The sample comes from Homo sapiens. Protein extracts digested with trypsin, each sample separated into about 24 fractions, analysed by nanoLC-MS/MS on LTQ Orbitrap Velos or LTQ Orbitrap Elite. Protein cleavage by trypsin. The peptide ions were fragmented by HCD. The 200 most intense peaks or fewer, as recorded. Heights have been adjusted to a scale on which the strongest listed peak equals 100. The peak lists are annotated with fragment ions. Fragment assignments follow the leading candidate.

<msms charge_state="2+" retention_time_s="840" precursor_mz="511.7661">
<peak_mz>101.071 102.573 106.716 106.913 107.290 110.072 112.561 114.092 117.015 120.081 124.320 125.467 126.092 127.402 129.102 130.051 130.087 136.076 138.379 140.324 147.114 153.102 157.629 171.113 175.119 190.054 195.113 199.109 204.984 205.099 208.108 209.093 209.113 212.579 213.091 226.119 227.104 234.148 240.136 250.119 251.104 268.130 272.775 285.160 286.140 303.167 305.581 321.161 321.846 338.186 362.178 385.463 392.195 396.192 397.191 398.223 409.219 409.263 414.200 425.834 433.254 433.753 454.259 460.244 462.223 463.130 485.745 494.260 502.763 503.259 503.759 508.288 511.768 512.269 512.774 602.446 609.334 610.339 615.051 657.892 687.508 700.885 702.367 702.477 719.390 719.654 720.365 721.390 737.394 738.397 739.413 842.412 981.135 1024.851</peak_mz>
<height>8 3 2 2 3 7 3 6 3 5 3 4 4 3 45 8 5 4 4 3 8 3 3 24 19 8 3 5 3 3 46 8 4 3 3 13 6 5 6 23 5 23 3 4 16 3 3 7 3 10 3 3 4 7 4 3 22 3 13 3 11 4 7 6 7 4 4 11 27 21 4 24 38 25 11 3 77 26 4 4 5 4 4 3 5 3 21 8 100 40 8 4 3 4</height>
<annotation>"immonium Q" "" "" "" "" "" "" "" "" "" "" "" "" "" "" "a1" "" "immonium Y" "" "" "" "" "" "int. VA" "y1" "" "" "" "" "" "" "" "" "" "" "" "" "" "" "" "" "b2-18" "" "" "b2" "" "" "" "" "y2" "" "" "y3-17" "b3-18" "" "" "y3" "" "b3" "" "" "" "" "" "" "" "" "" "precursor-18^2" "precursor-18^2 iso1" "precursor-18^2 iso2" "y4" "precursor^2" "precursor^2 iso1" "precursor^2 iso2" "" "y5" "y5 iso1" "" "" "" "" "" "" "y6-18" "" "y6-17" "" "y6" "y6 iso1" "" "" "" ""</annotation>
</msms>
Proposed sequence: (ac)-DKQTVAYR
Match confidence: 0.99
Close rivals: n/a
Modified residues: acetylation on the N-terminus
Elemental formula: C44H71N13O15
Error: -1.6 ppm